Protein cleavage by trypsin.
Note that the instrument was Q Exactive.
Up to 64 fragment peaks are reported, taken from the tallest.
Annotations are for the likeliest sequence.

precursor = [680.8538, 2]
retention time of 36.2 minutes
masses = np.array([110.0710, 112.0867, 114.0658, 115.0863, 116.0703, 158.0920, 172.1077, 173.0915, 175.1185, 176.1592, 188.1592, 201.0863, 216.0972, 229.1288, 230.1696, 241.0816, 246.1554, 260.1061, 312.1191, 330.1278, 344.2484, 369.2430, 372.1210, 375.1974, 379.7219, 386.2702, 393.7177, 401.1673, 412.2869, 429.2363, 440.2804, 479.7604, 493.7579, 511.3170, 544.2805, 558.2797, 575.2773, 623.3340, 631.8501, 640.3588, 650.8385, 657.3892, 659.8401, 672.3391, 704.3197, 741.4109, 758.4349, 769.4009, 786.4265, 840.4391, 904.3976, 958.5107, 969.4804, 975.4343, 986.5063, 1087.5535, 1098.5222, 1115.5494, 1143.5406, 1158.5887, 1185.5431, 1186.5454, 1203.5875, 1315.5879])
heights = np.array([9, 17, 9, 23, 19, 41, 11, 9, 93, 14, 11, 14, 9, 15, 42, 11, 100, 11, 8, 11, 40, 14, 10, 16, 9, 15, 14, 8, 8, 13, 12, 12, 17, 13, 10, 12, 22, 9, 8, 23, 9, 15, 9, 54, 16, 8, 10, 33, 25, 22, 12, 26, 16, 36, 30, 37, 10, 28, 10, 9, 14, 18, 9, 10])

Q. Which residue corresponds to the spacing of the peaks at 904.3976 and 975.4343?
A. The gap amounts to 71.0367; the matching residue is alanine (A) at residue mass 71.0371.

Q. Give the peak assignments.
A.
| m/z | ion |
|---|---|
| 175.1185 | y1 +R |
| 246.1554 | y2 +A |
| 375.1974 | y3 +E |
| 575.2773 | y5 +AE |
| 704.3197 | y6 +E |
| 904.3976 | y8 +AE |
| 975.4343 | y9 +A |
| 386.2702 | b1 +[TMT6plex]-R |
| 657.3892 | b4 +AAE |
| 786.4265 | b5 +E |
| 393.7177 | b5(2+) |
| 429.2363 | b6(2+) +A |
| 986.5063 | b7 +E |
| 493.7579 | b7(2+) |
| 1115.5494 | b8 +E |
| 558.2797 | b8(2+) |
| 158.0920 | y1-NH3 |
| 229.1288 | y2-NH3 |
| 440.2804 | b2-NH3 |
| 511.3170 | b3-NH3 |
| 640.3588 | b4-NH3 |
| 769.4009 | b5-NH3 |
| 840.4391 | b6-NH3 |
| 969.4804 | b7-NH3 |
| 1098.5222 | b8-NH3 |
| 758.4349 | a5 |
| 958.5107 | a7 |
| 1087.5535 | a8 |
| 672.3391 | precursor-NH3(2+) |
| 173.0915 | int(AE-CO) |
| 201.0863 | int(AE) |
| 312.1191 | int(AEE-H2O) |
| 330.1278 | int(AEE) |
| 401.1673 | int(AAEE) |
| 112.0867 | Imm-R-NH3 |
| 230.1696 | cleaved tag |

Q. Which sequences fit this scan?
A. [TMT6plex]-RAAEEAEEAR
Est. probability: 99%

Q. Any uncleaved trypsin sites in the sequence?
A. 1, located after R1.